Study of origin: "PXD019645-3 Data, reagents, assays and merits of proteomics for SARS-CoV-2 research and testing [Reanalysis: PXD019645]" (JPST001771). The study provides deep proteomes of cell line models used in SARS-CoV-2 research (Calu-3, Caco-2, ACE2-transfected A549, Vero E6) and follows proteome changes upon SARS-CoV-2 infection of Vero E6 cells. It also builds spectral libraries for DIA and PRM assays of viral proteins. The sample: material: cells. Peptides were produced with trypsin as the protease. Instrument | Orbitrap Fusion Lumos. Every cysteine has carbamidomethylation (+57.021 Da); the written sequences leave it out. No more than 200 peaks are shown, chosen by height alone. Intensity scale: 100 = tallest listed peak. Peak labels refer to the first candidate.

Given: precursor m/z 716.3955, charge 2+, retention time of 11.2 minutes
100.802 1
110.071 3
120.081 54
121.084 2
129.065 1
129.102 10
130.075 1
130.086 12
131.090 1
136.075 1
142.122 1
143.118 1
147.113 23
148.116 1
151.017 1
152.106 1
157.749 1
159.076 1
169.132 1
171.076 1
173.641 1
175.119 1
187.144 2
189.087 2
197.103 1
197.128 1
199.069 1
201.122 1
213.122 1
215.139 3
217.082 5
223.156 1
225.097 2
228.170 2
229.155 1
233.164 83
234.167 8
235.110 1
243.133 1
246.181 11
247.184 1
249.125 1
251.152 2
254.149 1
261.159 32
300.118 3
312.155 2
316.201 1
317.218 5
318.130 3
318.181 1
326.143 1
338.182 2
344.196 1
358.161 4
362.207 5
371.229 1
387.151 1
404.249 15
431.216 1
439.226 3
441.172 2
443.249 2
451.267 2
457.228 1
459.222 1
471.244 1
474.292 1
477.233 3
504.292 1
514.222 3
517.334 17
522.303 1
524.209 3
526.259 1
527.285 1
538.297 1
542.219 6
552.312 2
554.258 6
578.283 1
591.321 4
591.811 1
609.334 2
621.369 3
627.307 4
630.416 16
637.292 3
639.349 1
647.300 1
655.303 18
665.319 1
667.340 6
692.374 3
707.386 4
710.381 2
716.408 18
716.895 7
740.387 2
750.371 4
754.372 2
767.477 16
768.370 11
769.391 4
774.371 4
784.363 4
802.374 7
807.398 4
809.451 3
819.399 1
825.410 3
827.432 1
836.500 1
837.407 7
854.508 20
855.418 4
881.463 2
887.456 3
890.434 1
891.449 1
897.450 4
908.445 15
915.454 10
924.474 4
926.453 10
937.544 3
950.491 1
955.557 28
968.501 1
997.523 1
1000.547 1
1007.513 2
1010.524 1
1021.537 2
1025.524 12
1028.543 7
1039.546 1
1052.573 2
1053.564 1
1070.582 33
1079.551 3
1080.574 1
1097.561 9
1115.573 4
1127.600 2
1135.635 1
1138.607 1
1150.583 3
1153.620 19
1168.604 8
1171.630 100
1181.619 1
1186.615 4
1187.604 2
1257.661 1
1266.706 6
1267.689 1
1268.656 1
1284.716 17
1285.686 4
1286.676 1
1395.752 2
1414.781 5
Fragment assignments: y11+ (1171.630), a2+ (233.164), imm(F) (120.081), y10+ (1070.582), b2+ (261.159), y9+ (955.557), y1+ (147.113), y8+ (854.508), y11-H2O+ (1153.620), y5+ (517.334), y12+ (1284.716), y7+ (767.477), y6+ (630.416), y4+ (404.249), y1-NH3+ (130.086), y2+ (246.181), b8+ (915.454), y1-H2O+ (129.102), b10-H2O+ (1097.561), a2+ isotope (234.167), b11-H2O+ (1168.604), b9+ (1028.543), b7+ (802.374), y12-H2O+ (1266.706), y3+ (317.218), TD internal (217.082), b3+ (362.207), b10+ (1115.573), b7-H2O+ (784.363), b12+ (1285.686), b8-H2O+ (897.450), b11+ (1186.615), p-H2O++ (707.386), LT internal (215.139), TDT internal (318.130), a8+ (887.456), y9-H2O+ (937.544), imm(H) (110.071), TDT-H2O internal (300.118), b4+ (477.233), TSHL internal (439.226), SHL internal (338.182), SHLL internal (451.267), imm(F) isotope (121.084), DTSH internal (441.172), HL internal (251.152), y10-H2O+ (1052.573), LT-CO internal (187.144), y2-H2O+ (228.170), TS internal (189.087), SH internal (225.097), LSAV internal (371.229), b3-H2O+ (344.196), a9+ (1000.547), b9-H2O+ (1010.524), TSH internal (326.143), b6+ (665.319), b4-H2O+ (459.222), y10-NH3++ (527.285), TS-H2O internal (171.076), b6-H2O+ (647.300), LTDT internal (431.216), y1+ isotope (148.116), b5+ (578.283), y2+ isotope (247.184), LS internal (201.122), y8-H2O+ (836.500), LT-H2O internal (197.128), HL-CO internal (223.156), y2-NH3+ (229.155), SA internal (159.076), TD-H2O internal (199.069), SH-CO internal (197.103), y1-NH3+ isotope (131.090)
Plausible peptides: {"FLTDTSHLLSAVK": "99%"}
Mods: none; Error: -0.3 ppm; Order not fixed by the main ion series: none